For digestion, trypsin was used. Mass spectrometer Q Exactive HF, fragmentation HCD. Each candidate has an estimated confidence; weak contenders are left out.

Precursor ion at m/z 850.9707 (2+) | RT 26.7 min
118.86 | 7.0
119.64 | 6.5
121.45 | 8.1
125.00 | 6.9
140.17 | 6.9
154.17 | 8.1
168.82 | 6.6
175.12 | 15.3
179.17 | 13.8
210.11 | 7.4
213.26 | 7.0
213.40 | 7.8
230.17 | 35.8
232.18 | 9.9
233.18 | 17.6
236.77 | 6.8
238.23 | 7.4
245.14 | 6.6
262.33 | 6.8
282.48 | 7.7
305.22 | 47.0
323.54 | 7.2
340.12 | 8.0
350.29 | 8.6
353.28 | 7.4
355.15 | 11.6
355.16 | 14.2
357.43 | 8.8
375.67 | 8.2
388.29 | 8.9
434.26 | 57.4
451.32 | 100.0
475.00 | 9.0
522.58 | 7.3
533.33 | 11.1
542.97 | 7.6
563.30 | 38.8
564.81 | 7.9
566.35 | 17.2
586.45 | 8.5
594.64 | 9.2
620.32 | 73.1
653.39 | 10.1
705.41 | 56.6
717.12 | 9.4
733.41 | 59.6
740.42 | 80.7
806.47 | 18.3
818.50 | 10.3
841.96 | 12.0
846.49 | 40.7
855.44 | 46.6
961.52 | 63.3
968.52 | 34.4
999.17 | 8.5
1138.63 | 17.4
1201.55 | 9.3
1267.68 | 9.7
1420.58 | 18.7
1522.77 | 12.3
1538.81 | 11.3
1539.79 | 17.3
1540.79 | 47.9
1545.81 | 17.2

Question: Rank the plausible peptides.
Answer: [+304.2071]-EEGIIDSSDK[+304.2071], 99%

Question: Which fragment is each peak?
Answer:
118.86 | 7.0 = unknown
119.64 | 6.5 = unknown
121.45 | 8.1 = unknown
125.00 | 6.9 = unknown
140.17 | 6.9 = unknown
154.17 | 8.1 = unknown
168.82 | 6.6 = unknown
175.12 | 15.3 = unknown
179.17 | 13.8 = unknown
210.11 | 7.4 = unknown
213.26 | 7.0 = unknown
213.40 | 7.8 = unknown
230.17 | 35.8 = unknown
232.18 | 9.9 = unknown
233.18 | 17.6 = unknown
236.77 | 6.8 = unknown
238.23 | 7.4 = unknown
245.14 | 6.6 = unknown
262.33 | 6.8 = unknown
282.48 | 7.7 = unknown
305.22 | 47.0 = cleaved tag
323.54 | 7.2 = unknown
340.12 | 8.0 = unknown
350.29 | 8.6 = unknown
353.28 | 7.4 = unknown
355.15 | 11.6 = unknown
355.16 | 14.2 = unknown
357.43 | 8.8 = unknown
375.67 | 8.2 = unknown
388.29 | 8.9 = unknown
434.26 | 57.4 = b1
451.32 | 100.0 = y1
475.00 | 9.0 = unknown
522.58 | 7.3 = unknown
533.33 | 11.1 = unknown
542.97 | 7.6 = unknown
563.30 | 38.8 = b2
564.81 | 7.9 = unknown
566.35 | 17.2 = y2
586.45 | 8.5 = unknown
594.64 | 9.2 = unknown
620.32 | 73.1 = b3
653.39 | 10.1 = y3
705.41 | 56.6 = a4
717.12 | 9.4 = unknown
733.41 | 59.6 = b4
740.42 | 80.7 = y4
806.47 | 18.3 = unknown
818.50 | 10.3 = a5
841.96 | 12.0 = precursor-H2O 2+
846.49 | 40.7 = b5
855.44 | 46.6 = y5
961.52 | 63.3 = b6
968.52 | 34.4 = y6
999.17 | 8.5 = unknown
1138.63 | 17.4 = y8
1201.55 | 9.3 = unknown
1267.68 | 9.7 = y9
1420.58 | 18.7 = unknown
1522.77 | 12.3 = unknown
1538.81 | 11.3 = unknown
1539.79 | 17.3 = unknown
1540.79 | 47.9 = unknown
1545.81 | 17.2 = unknown

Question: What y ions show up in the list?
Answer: y1, y2, y3, y4, y5, y6, y8 and y9.

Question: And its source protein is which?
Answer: Eukaryotic translation initiation factor 5 (Eif5, P59325), residues 250 to 259.